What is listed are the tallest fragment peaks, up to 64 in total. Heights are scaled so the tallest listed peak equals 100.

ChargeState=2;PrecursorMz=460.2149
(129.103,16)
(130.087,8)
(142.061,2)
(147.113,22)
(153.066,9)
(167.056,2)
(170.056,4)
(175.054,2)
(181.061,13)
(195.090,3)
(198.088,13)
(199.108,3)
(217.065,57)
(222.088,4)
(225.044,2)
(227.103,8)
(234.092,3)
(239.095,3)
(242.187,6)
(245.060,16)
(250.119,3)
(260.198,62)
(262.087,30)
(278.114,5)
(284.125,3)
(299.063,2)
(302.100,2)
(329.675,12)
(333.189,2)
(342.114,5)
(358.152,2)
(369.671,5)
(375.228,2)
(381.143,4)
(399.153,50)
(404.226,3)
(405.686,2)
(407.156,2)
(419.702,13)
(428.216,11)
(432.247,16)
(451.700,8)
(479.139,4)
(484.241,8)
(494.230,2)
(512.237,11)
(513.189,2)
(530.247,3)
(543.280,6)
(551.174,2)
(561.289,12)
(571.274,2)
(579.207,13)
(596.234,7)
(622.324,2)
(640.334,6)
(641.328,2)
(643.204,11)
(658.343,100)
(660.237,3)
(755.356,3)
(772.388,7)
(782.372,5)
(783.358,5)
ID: M(+15.99)NPEGDIK
Confidence: 99%
Monoisotopic mass: 918.4117 Da
Precursor mass error: +3.9 ppm
Matched intensity: 71%
Bonds covered: 7 of 7
Species: Homo sapiens
Observed mass: 918.415 Da
Residues the ladder does not order: none
Ion assignments:
129.103 y1-H2O
130.087 y1-NH3
147.113 y1
198.088 b2-CH4SO
199.108 int PE-CO
227.103 int PE
234.092 a2
242.187 y2-H2O
245.060 b2-NH3
260.198 y2
262.087 b2
284.125 int PEG
302.100 int EGD
329.675 y6^2+
342.114 b3-NH3
375.228 y3
399.153 int PEGD
428.216 p-CH4SO^2+
432.247 y4
451.700 p-NH3^2+
512.237 int PEGDI
543.280 y5-H2O
561.289 y5
596.234 b6-CH4SO
640.334 y6-H2O
643.204 b6-NH3
658.343 y6
660.237 b6
755.356 y7-NH3
772.388 y7

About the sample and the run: The sample is from Homo sapiens. Digestion enzyme: trypsin. Acquired with HCD fragmentation.